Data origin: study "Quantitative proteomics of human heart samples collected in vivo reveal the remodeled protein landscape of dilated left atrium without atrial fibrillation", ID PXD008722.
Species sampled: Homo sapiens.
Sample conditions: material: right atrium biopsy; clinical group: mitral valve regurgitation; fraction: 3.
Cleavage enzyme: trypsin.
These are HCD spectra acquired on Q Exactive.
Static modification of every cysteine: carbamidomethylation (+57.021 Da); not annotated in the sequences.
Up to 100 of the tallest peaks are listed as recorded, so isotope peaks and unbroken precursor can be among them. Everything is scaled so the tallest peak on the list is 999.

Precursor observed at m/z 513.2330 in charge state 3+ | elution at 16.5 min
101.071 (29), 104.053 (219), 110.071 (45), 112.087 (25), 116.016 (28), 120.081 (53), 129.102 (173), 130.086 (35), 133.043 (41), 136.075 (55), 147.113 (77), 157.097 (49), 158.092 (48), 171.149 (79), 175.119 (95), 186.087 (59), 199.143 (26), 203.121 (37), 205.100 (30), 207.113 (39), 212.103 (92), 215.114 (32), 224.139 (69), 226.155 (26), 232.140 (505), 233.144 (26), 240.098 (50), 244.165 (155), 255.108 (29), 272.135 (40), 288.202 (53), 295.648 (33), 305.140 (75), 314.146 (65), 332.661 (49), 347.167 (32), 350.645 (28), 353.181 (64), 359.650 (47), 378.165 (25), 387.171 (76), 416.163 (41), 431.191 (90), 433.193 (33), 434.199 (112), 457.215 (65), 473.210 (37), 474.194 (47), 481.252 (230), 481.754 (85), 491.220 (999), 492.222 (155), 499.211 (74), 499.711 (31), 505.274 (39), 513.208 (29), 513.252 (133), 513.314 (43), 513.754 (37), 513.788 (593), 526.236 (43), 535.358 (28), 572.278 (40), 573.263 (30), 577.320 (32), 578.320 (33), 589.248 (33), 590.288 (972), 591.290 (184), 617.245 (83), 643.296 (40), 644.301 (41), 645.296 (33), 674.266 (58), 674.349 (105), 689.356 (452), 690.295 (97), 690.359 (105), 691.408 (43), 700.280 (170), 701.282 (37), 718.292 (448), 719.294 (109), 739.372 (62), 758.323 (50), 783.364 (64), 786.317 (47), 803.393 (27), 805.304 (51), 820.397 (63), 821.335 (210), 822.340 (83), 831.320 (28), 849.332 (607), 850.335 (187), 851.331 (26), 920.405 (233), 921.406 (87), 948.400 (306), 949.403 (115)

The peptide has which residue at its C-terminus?
Arginine [R].

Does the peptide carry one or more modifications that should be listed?
Negative.

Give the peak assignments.
101.07 immonium Q, 104.05 immonium M, 112.09 immonium R-NH3, 129.10 int. VG-CO, 133.04 immonium C(cam), 157.10 int. VG, 158.09 y1-NH3+, 171.15 int. VV-CO, 175.12 y1+, 186.09 int. QG, 199.14 int. VV, 215.11 y2-NH3+, 232.14 y2+, 233.14 y2+ isotope, 255.11 b2-NH3+, 272.14 b2+, 295.65 y6++, 347.17 y3+, 350.65 b6-H2O++, 359.65 b6++, 416.16 b7-H2O++, 434.20 y4+, 457.22 b4+, 473.21 y5-H2O+, 474.19 y5-NH3+, 491.22 y5+, 492.22 y5+ isotope, 572.28 y6-H2O+, 573.26 y6-NH3+, 589.25 a5+, 590.29 y6+, 591.29 y6+ isotope, 617.25 b5+, 689.36 y7+, 690.30 a6+, 690.36 y7+ isotope, 700.28 b6-H2O+, 701.28 b6-H2O+ isotope, 718.29 b6+, 719.29 b6+ isotope, 820.40 y8+, 821.34 a7+, 822.34 a7+ isotope, 831.32 b7-H2O+, 849.33 b7+, 850.34 b7+ isotope, 851.33 b7+ 2nd isotope, 920.41 a8+, 921.41 a8+ isotope, 948.40 b8+, 949.40 b8+ isotope

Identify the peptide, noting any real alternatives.
DRQGCTMVVGSDGR (confidence 99%)